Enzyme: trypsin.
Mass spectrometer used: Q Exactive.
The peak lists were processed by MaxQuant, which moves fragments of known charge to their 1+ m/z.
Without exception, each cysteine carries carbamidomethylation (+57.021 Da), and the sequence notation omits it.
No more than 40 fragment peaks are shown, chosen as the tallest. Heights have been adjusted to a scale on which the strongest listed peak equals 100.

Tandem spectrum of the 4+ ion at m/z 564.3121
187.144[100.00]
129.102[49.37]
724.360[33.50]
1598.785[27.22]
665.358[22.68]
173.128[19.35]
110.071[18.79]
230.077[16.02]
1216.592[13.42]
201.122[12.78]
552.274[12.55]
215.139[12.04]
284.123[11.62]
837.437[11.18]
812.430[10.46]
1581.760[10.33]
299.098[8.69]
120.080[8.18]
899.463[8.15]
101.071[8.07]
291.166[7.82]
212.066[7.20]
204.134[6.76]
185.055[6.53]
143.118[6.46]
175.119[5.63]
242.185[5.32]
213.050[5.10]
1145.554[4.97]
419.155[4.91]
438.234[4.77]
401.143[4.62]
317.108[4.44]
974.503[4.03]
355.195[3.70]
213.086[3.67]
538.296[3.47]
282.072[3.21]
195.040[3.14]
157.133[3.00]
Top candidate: TLSIIKPDAVAGNHIGEIYSR
Match probability: 90%
Precursor error: +3.4 ppm
Share of listed intensity explained: 58%
Measured neutral mass: 2253.219 Da
Ion assignments: 110.071 -> imm. H, 173.128 -> int(LS-CO), 175.119 -> y1, 187.144 -> a2, 201.122 -> int(LS), 213.086 -> int(PD), 215.139 -> b2, 242.185 -> int(IK), 284.123 -> int(PDA), 538.296 -> y4, 724.360 -> y6, 837.437 -> y7, 974.503 -> y8, 1145.554 -> y10, 1216.592 -> y11, 1581.760 -> y15-NH3, 1598.785 -> y15